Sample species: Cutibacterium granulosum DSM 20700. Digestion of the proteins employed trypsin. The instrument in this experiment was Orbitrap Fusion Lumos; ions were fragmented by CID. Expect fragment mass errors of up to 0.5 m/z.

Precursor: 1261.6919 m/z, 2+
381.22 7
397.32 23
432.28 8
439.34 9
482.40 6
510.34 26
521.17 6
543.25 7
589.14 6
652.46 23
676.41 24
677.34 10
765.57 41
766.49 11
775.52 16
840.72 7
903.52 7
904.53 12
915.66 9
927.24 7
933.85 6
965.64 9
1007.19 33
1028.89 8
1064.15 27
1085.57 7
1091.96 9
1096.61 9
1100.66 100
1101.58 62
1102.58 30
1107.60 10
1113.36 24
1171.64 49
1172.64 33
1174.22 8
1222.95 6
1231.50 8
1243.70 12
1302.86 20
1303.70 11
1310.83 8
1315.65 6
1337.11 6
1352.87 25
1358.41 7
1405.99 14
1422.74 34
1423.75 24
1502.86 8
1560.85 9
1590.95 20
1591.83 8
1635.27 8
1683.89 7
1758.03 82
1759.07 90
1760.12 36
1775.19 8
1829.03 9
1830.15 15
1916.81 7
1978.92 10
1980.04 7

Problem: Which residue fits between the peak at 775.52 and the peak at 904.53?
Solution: Gap 129.01: glutamate (E), residue mass 129.04.

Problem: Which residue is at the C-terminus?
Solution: Arginine [R].

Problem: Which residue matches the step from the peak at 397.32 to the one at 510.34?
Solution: Gap 113.02: leucine or isoleucine (L/I), residue mass 113.08.

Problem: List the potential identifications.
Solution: {"LIAVLPSAPASSLMAPVEVMIQER": "99%"}

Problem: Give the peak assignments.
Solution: 1100.66 (y9), 1759.07 (y16 isotope), 1758.03 (y16), 1101.58 (y9 isotope), 1171.64 (y10), 765.57 (b8), 1422.74 (b15), 1007.19 (y19^2), 1172.64 (y10 isotope), 510.34 (b5), 676.41 (y5), 1113.36 (y21^2), 1423.75 (b15 isotope), 397.32 (b4), 1590.95 (a17), 1302.86 (y11), 775.52 (y6), 904.53 (y7), 1303.70 (y11 isotope), 766.49 (b8 isotope), 1107.60 (b12), 677.34 (y5 isotope), 915.66 (b10-18), 1829.03 (y17), 1502.86 (y13), 432.28 (y3), 482.40 (a5)